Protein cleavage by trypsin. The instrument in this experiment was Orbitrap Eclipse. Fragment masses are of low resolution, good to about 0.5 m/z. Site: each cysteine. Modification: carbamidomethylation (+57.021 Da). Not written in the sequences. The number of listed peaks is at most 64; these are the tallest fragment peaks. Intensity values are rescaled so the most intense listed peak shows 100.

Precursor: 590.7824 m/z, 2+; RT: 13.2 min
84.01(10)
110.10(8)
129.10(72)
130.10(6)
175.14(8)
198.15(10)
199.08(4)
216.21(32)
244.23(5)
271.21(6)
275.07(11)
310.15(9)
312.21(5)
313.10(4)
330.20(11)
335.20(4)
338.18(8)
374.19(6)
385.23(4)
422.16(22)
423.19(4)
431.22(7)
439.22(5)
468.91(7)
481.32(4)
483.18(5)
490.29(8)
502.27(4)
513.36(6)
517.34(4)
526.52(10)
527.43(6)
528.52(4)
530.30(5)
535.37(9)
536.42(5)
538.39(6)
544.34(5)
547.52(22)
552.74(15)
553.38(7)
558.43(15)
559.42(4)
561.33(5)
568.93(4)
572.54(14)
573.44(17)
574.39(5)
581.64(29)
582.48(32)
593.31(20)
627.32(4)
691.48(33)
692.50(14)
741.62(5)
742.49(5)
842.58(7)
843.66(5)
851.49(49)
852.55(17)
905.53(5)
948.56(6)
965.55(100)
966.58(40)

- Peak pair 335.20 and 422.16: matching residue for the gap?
  The peaks are 86.96 apart, matching serine (S) with residue mass 87.03.

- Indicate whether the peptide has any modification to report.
  No, there is none to report.

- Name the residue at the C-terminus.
  R, that is, arginine.

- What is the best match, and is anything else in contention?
  SKNCVGISCR - high

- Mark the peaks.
  175.14: y1 | 335.20: y2 | 422.16: y3 | 535.37: y4 | 691.48: y6 | 851.49: y7 | 965.55: y8 | 547.52: y9++ | 216.21: b2 | 330.20: b3 | 490.29: b4 | 517.34: y4-H2O | 948.56: y8-NH3 | 198.15: b2-H2O | 312.21: b3-H2O | 561.33: a5 | 581.64: precursor-H2O++ | 423.19: y3 isotope | 692.50: y6 isotope | 852.55: y7 isotope | 966.58: y8 isotope

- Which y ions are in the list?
  y1, y2, y3, y4, y6, y7, y8 and y9.

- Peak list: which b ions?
  b2, b3 and b4.

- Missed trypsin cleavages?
  1: after K2.